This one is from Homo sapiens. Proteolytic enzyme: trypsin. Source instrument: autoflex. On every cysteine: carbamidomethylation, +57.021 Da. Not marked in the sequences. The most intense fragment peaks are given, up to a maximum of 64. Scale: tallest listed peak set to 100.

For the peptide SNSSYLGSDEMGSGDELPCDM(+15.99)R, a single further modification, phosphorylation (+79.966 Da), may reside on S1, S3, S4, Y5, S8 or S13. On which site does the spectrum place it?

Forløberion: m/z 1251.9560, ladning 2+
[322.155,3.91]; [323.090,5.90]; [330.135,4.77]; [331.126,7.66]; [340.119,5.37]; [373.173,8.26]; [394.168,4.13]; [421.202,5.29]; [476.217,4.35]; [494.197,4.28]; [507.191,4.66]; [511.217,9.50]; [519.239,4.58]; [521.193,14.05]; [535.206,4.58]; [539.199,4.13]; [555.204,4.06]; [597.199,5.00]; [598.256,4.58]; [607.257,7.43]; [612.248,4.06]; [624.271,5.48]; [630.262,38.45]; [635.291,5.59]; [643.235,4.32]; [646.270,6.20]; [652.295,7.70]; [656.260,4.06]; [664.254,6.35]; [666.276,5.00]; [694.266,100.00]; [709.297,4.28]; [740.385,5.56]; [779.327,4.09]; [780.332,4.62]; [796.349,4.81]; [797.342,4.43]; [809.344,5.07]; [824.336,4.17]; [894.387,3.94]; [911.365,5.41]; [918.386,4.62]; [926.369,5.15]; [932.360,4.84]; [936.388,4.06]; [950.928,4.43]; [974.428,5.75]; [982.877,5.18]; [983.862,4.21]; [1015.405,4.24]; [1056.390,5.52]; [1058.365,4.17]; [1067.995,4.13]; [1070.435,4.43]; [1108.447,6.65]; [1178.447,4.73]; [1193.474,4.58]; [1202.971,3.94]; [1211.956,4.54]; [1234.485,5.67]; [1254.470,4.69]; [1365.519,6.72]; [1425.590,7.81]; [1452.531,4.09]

The modification sits at S13, so the peptide is SNSSYLGSDEMGS(+79.97)GDELPCDM(+15.99)R. The signal assigned to b8 at 796.349 and b9 at 911.365 is compatible with S13 and not with S8. A modification at S13 accounts for b6 at 652.295, b8 at 796.349 and b9 at 911.365, whereas one at Y5 does not. The observation of b6 at 652.295, b8 at 796.349 and b9 at 911.365 is consistent with S13 and inconsistent with S4.

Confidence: almost certain
Explained peaks: 322.16 [y2] | 694.27 [y5] | 936.39 [y7] | 1108.45 [y9] | 539.20 [b5] | 652.30 [b6] | 796.35 [b8] | 911.37 [b9] | 918.39 [y7-H2O] | 1234.49 [y11-H3PO4] | 1365.52 [y12-H3PO4] | 1015.41 [y18-H3PO4²⁺] | 521.19 [b5-H2O] | 779.33 [b8-NH3] | 511.22 [a5] | 1202.97 [parent-H3PO4²⁺] | 373.17 [internal-LGSD]